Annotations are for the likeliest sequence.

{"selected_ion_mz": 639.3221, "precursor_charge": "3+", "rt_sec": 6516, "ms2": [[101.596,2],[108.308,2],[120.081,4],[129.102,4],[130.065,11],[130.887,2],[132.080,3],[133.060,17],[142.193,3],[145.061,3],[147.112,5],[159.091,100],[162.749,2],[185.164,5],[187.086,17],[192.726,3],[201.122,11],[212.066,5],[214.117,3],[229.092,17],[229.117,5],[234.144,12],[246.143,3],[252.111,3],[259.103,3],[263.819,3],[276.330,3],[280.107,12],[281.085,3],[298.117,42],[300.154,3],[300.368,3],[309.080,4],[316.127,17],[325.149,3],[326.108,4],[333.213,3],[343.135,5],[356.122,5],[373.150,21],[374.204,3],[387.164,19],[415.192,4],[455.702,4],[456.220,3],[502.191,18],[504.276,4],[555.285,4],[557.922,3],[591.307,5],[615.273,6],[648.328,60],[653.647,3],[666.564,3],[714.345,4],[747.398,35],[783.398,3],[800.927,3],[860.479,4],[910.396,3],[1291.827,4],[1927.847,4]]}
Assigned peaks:
y1-H2O	129.102
int(GS)	145.061
y1	147.112
immonium W	159.091
int(DL-CO)	201.122
int(VN)	214.117
int(NN)	229.092
int(DL)	229.117
y2	234.144
int(SGN)	259.103
b2-H2O	298.117
int(ADL)	300.154
b2	316.127
y3	333.213
int(NNN)	343.135
int(WAD)	373.150
y8++	374.204
b3	387.164
int(NNNL)	456.220
b4	502.191
y5	504.276
y6	591.307
b5	615.273
y7	648.328
b6	714.345
y8	747.398
y9	860.479
Sequence: [Acetyl]-SWADLVNNNLVGSGNVSK
Certainty: very high
Other contenders: n/a
Modifications: acetylation on the N-terminus
Formula: C82H130N24O29
Monoisotopic mass: 1914.9436 Da
Precursor mass error: +0.5 ppm
Matched intensity: 72%
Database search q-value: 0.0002

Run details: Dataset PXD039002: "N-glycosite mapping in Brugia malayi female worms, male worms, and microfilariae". The sample was obtained from Brugia malayi. The sample: material: whole worms; time: adult female; treatment: PNGase F deglycosylation in 18O water; extract: total tryptic peptides (no enrichment). Digestion: trypsin. Data were collected with HCD fragmentation on Q Exactive.